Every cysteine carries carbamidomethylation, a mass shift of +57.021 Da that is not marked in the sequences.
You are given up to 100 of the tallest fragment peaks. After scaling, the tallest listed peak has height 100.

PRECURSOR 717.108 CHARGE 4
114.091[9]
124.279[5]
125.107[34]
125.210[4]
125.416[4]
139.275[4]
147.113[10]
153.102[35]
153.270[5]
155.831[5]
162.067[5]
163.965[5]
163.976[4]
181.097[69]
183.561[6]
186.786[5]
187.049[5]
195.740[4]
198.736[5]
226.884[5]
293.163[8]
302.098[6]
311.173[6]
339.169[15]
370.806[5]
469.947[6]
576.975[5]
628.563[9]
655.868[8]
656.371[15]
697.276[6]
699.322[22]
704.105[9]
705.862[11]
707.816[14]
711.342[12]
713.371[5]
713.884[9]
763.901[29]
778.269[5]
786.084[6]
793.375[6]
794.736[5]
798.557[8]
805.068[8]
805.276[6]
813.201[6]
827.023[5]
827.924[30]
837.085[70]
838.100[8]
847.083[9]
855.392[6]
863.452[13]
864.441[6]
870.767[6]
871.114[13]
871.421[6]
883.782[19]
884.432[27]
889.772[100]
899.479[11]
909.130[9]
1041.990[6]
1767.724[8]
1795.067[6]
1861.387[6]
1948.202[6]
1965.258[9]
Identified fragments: y1 (147.11), y11 2+ (655.87), y12 2+ (713.37), y13 2+ (763.90), y14 2+ (827.92), y15 2+ (863.45), y22 3+ (837.09), y23 3+ (870.77), y24 3+ (889.77), b2-H2O (181.10), b4-H2O (339.17), a1 (114.09)
Potential peptides:
- [Acetyl]-VGGTPSREQDAAQTDGLRTTTSYQRK (probable, 90%)
Modifications: acetylation on the N-terminus; Monoisotopic mass: 2864.4013 Da; Share of listed intensity explained: 42%; Bond coverage: 9 of 25; Taxon: Homo sapiens; Residues the ladder does not order: V1-G2, P5-A11, G16-R25

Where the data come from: The sample was taken from Homo sapiens. Proteins were digested with trypsin. Fragmentation was carried out by HCD.